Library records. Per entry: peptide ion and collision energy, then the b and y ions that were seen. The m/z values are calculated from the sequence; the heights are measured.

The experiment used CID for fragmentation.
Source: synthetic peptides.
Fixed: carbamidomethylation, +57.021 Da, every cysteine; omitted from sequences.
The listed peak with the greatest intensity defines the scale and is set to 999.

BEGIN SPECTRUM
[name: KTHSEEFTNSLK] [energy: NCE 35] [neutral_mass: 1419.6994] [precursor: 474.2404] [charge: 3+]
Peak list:
(147.113, 67) [y1+]
(174.118, 1) [y3++]
(184.108, 13) [b3++]
(227.624, 22) [b4++]
(230.150, 24) [b2+]
(231.140, 38) [y4++]
(260.197, 68) [y2+]
(281.663, 86) [y5++]
(292.145, 203) [b5++]
(347.229, 190) [y3+]
(355.198, 290) [y6++]
(356.667, 422) [b6++]
(367.209, 137) [b3+]
(419.719, 49) [y7++]
(430.201, 455) [b7++]
(454.241, 119) [b4+]
(461.272, 422) [y4+]
(480.725, 22) [b8++]
(484.240, 21) [y8++]
(527.756, 264) [y9++]
(537.746, 37) [b9++]
(562.320, 999) [y5+]
(581.262, 131) [b10++]
(583.283, 58) [b5+]
(596.286, 89) [y10++]
(637.804, 231) [b11++]
(646.810, 322) [y11++]
(709.388, 735) [y6+]
(712.326, 102) [b6+]
(838.430, 415) [y7+]
(859.394, 29) [b7+]
(960.442, 9) [b8+]
(967.473, 25) [y8+]
(1054.505, 28) [y9+]
(1074.485, 2) [b9+]
(1161.517, 8) [b10+]
END SPECTRUM

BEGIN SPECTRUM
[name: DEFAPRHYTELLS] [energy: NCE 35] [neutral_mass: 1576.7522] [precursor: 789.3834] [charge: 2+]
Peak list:
(219.134, 1) [y2+]
(245.077, 10) [b2+]
(332.218, 2) [y3+]
(392.145, 25) [b3+]
(427.201, 2) [b7++]
(461.261, 3) [y4+]
(463.182, 17) [b4+]
(508.733, 7) [b8++]
(558.296, 25) [y9++]
(559.257, 30) [b9++]
(560.235, 5) [b5+]
(562.308, 4) [y5+]
(593.814, 7) [y10++]
(623.778, 303) [b10++]
(680.320, 999) [b11++]
(716.336, 16) [b6+]
(725.372, 10) [y6+]
(731.870, 31) [y12++]
(736.862, 398) [b12++]
(853.395, 30) [b7+]
(862.430, 8) [y7+]
(1016.458, 43) [b8+]
(1018.532, 6) [y8+]
(1115.584, 61) [y9+]
(1117.506, 21) [b9+]
(1186.621, 11) [y10+]
(1246.549, 25) [b10+]
(1333.690, 3) [y11+]
(1359.633, 16) [b11+]
(1462.733, 1) [y12+]
(1472.717, 1) [b12+]
END SPECTRUM

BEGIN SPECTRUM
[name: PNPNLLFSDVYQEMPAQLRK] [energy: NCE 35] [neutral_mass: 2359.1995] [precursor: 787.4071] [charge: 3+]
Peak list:
(303.214, 3) [y2+]
(308.200, 1) [y5++]
(309.156, 3) [b3+]
(416.298, 3) [y3+]
(422.247, 8) [y7++]
(423.199, 3) [b4+]
(536.283, 11) [b5+]
(544.357, 4) [y4+]
(550.798, 5) [y9++]
(615.394, 5) [y5+]
(632.329, 24) [y10++]
(649.367, 19) [b6+]
(681.864, 19) [y11++]
(712.446, 44) [y6+]
(739.377, 14) [y12++]
(782.893, 1) [y13++]
(796.435, 5) [b7+]
(843.487, 10) [y7+]
(856.427, 134) [y14++]
(883.467, 4) [b8+]
(912.969, 130) [y15++]
(969.511, 19) [y16++]
(972.530, 10) [y8+]
(998.494, 6) [b9+]
(1026.533, 20) [y17++]
(1075.059, 999) [y18++]
(1097.563, 6) [b10+]
(1100.588, 4) [y9+]
(1107.554, 5) [b19++]
(1132.081, 32) [y19++]
(1260.626, 2) [b11+]
(1263.651, 3) [y10+]
(1362.720, 8) [y11+]
(1388.684, 1) [b12+]
(1477.747, 1) [y12+]
(1517.727, 2) [b13+]
(1564.779, 2) [y13+]
(1648.768, 1) [b14+]
(1711.847, 1) [y14+]
END SPECTRUM

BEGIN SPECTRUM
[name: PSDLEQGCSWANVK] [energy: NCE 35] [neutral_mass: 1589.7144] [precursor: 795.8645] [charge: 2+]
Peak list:
(246.181, 35) [y2+]
(300.119, 233) [b3+]
(360.224, 128) [y3+]
(413.203, 147) [b4+]
(431.261, 229) [y4+]
(432.705, 7) [y7++]
(461.216, 6) [y8++]
(525.245, 26) [y9++]
(542.246, 319) [b5+]
(617.341, 157) [y5+]
(646.309, 21) [y11++]
(670.304, 269) [b6+]
(704.373, 317) [y6+]
(727.326, 52) [b7+]
(747.338, 22) [y13++]
(864.403, 211) [y7+]
(887.356, 112) [b8+]
(921.425, 999) [y8+]
(974.388, 58) [b9+]
(1049.483, 712) [y9+]
(1160.468, 163) [b10+]
(1178.526, 496) [y10+]
(1231.505, 124) [b11+]
(1291.610, 143) [y11+]
(1345.548, 119) [b12+]
(1406.637, 134) [y12+]
(1444.616, 141) [b13+]
(1493.669, 52) [y13+]
END SPECTRUM

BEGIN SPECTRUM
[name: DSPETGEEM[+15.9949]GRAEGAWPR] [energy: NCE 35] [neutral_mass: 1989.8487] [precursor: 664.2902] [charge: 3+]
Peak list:
(203.066, 34) [b2+]
(265.148, 3) [y4++]
(272.172, 53) [y2+]
(293.658, 11) [y5++]
(300.119, 9) [b3+]
(358.180, 20) [y6++]
(429.162, 69) [b4+]
(458.251, 85) [y3+]
(471.749, 77) [y8++]
(500.260, 122) [y9++]
(529.288, 78) [y4+]
(530.209, 138) [b5+]
(573.777, 113) [y10++]
(586.310, 208) [y5+]
(587.231, 94) [b6+]
(603.241, 154) [b11++]
(638.299, 468) [y11++]
(638.759, 468) [b12++]
(702.820, 316) [y12++]
(703.280, 316) [b13++]
(715.352, 84) [y6+]
(716.273, 93) [b7+]
(731.331, 999) [y13++]
(731.791, 999) [b14++]
(767.310, 85) [b15++]
(781.854, 931) [y14++]
(786.389, 123) [y7+]
(845.316, 44) [b8+]
(846.376, 292) [y15++]
(860.349, 191) [b16++]
(894.902, 938) [y16++]
(908.876, 50) [b17++]
(938.418, 43) [y17++]
(942.490, 18) [y8+]
(992.351, 21) [b9+]
(999.512, 18) [y9+]
(1049.373, 7) [b10+]
(1146.547, 1) [y10+]
(1275.590, 2) [y11+]
(1276.511, 2) [b12+]
END SPECTRUM

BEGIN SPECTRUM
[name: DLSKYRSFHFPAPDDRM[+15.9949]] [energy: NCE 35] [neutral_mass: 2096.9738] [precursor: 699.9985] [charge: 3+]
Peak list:
(219.094, 3) [y3++]
(229.118, 9) [b2+]
(304.158, 5) [b5++]
(316.150, 19) [b3+]
(322.154, 32) [y2+]
(325.134, 31) [y5++]
(382.208, 8) [b6++]
(409.179, 94) [y7++]
(437.181, 168) [y3+]
(444.245, 12) [b4+]
(482.713, 74) [y8++]
(499.259, 20) [b8++]
(551.243, 51) [y9++]
(552.208, 25) [y4+]
(567.788, 194) [b9++]
(607.309, 39) [b5+]
(624.777, 115) [y10++]
(641.322, 927) [b10++]
(649.261, 231) [y5+]
(668.293, 85) [y11++]
(689.849, 50) [b11++]
(720.298, 59) [y6+]
(725.367, 139) [b12++]
(746.344, 27) [y12++]
(763.410, 23) [b6+]
(817.351, 999) [y7+]
(827.875, 72) [y13++]
(831.407, 383) [b14++]
(850.442, 17) [b7+]
(888.921, 111) [b15++]
(891.923, 49) [y14++]
(935.439, 112) [y15++]
(964.419, 102) [y8+]
(966.971, 70) [b16++]
(997.510, 37) [b8+]
(1101.478, 6) [y9+]
(1134.569, 72) [b9+]
(1248.547, 4) [y10+]
(1281.637, 100) [b10+]
(1378.690, 1) [b11+]
(1449.727, 1) [b12+]
END SPECTRUM

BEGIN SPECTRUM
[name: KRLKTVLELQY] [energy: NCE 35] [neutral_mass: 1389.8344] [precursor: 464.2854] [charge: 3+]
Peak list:
(143.105, 1) [b2++]
(182.081, 190) [y1+]
(285.203, 2) [b2+]
(310.140, 11) [y2+]
(314.219, 13) [b5++]
(363.753, 10) [b6++]
(398.287, 63) [b3+]
(420.295, 35) [b7++]
(423.224, 7) [y3+]
(484.816, 72) [b8++]
(497.284, 1) [y8++]
(526.382, 3) [b4+]
(541.358, 341) [b9++]
(552.266, 6) [y4+]
(605.388, 999) [b10++]
(627.430, 4) [b5+]
(631.877, 6) [y10++]
(665.350, 2) [y5+]
(726.498, 7) [b6+]
(764.419, 2) [y6+]
(839.583, 1) [b7+]
(865.467, 1) [y7+]
(968.625, 1) [b8+]
(1081.709, 1) [b9+]
END SPECTRUM

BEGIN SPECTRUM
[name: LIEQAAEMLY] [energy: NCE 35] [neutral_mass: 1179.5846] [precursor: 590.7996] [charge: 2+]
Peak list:
(182.081, 172) [y1+]
(227.175, 22) [b2+]
(295.165, 108) [y2+]
(356.218, 40) [b3+]
(426.206, 251) [y3+]
(484.277, 50) [b4+]
(555.248, 927) [y4+]
(555.314, 927) [b5+]
(626.285, 999) [y5+]
(626.351, 999) [b6+]
(697.323, 49) [y6+]
(755.393, 337) [b7+]
(825.381, 44) [y7+]
(886.434, 283) [b8+]
(954.424, 20) [y8+]
(999.518, 644) [b9+]
(1067.508, 2) [y9+]
END SPECTRUM

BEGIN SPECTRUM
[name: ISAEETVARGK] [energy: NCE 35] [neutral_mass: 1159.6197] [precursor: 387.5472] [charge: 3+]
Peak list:
(147.113, 2) [y1+]
(180.621, 1) [y3++]
(201.123, 119) [b2+]
(204.134, 2) [y2+]
(216.140, 4) [y4++]
(265.674, 6) [y5++]
(272.160, 2) [b3+]
(316.198, 24) [y6++]
(360.235, 8) [y3+]
(401.203, 4) [b4+]
(431.272, 20) [y4+]
(445.241, 63) [y8++]
(479.254, 2) [b9++]
(480.759, 501) [y9++]
(507.764, 5) [b10++]
(524.275, 999) [y10++]
(530.246, 25) [b5+]
(530.341, 25) [y5+]
(631.293, 6) [b6+]
(631.389, 6) [y6+]
(730.362, 1) [b7+]
(760.431, 2) [y7+]
END SPECTRUM

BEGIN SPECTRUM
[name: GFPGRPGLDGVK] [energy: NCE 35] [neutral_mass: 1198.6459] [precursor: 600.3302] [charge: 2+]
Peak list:
(205.097, 14) [b2+]
(246.181, 16) [y2+]
(302.150, 15) [b3+]
(303.203, 280) [y3+]
(335.177, 9) [b7++]
(343.198, 69) [y7++]
(359.171, 14) [b4+]
(418.230, 47) [y4+]
(421.248, 33) [y8++]
(449.233, 34) [b9++]
(449.759, 34) [y9++]
(477.743, 48) [b10++]
(498.285, 999) [y10++]
(515.273, 231) [b5+]
(527.277, 129) [b11++]
(531.314, 57) [y5+]
(571.819, 391) [y11++]
(588.335, 119) [y6+]
(612.325, 11) [b6+]
(669.347, 33) [b7+]
(685.388, 326) [y7+]
(782.431, 47) [b8+]
(841.489, 30) [y8+]
(897.458, 482) [b9+]
(898.510, 164) [y9+]
(954.479, 37) [b10+]
(995.563, 182) [y10+]
(1053.548, 220) [b11+]
END SPECTRUM

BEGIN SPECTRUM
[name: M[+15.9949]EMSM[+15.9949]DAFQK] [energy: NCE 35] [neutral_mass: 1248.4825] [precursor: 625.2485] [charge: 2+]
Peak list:
(275.171, 96) [y2+]
(277.085, 361) [b2+]
(378.173, 2) [y6++]
(408.126, 445) [b3+]
(422.240, 320) [y3+]
(487.210, 49) [y8++]
(493.277, 268) [y4+]
(495.158, 121) [b4+]
(551.731, 36) [y9++]
(608.304, 351) [y5+]
(642.193, 36) [b5+]
(755.339, 196) [y6+]
(757.220, 167) [b6+]
(828.257, 146) [b7+]
(842.371, 999) [y7+]
(973.412, 850) [y8+]
(975.326, 173) [b8+]
(1102.454, 54) [y9+]
(1103.384, 267) [b9+]
END SPECTRUM

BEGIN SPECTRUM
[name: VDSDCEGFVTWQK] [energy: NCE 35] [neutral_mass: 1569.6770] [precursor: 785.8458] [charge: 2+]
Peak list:
(275.171, 68) [y2+]
(302.135, 17) [b3+]
(417.162, 53) [b4+]
(433.232, 2) [y7++]
(461.251, 304) [y3+]
(497.753, 9) [y8++]
(562.298, 999) [y4+]
(577.192, 83) [b5+]
(635.282, 37) [y10++]
(661.367, 452) [y5+]
(678.798, 246) [y11++]
(706.235, 158) [b6+]
(736.312, 69) [y12++]
(763.256, 78) [b7+]
(808.435, 139) [y6+]
(865.457, 579) [y7+]
(910.325, 272) [b8+]
(994.499, 229) [y8+]
(1009.393, 488) [b9+]
(1110.441, 130) [b10+]
(1154.530, 212) [y9+]
(1269.557, 70) [y10+]
(1296.520, 104) [b11+]
(1356.589, 100) [y11+]
(1424.579, 126) [b12+]
(1471.616, 16) [y12+]
END SPECTRUM